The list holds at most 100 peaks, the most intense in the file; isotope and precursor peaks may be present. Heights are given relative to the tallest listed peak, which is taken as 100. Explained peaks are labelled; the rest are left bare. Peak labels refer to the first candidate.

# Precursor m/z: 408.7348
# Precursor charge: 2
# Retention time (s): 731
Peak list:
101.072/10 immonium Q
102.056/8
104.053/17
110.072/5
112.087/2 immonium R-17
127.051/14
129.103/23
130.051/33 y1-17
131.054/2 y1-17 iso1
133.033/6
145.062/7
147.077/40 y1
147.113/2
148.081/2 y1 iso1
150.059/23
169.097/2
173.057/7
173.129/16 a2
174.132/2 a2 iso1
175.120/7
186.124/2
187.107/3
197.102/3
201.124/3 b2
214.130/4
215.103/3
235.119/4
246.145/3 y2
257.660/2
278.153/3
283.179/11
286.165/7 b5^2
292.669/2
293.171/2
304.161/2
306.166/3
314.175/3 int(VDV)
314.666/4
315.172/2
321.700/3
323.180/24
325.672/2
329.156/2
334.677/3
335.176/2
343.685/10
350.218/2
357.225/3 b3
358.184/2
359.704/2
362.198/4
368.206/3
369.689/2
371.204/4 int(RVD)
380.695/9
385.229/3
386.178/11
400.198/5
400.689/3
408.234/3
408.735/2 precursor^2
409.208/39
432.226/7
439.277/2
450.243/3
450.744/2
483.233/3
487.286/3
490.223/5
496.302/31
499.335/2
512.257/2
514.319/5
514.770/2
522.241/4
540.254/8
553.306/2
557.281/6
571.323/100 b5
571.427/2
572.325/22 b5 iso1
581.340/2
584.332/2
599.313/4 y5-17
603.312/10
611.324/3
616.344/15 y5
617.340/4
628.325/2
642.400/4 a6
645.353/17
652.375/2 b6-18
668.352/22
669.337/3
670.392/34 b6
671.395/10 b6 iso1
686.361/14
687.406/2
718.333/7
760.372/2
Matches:
- TVRVDVQ [highly likely]
PTMs: none; Error: +6.0 ppm; Intensity explained: 40%; Bond coverage: 4 of 6; Residues whose order the peaks leave open: T1-V2, V4-D5

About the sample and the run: Sample species: Desulfofundulus sp. TPOSR. Recorded for this sample: strain: TPOSR (DSM 110707); genome: GCF_011393055.1; material: cells; treatment: methanol (20 mM) as electron donor; time: mid-exponential phase. The protease here was trypsin. The instrument in this experiment was Orbitrap Exploris 480; ions were fragmented by HCD.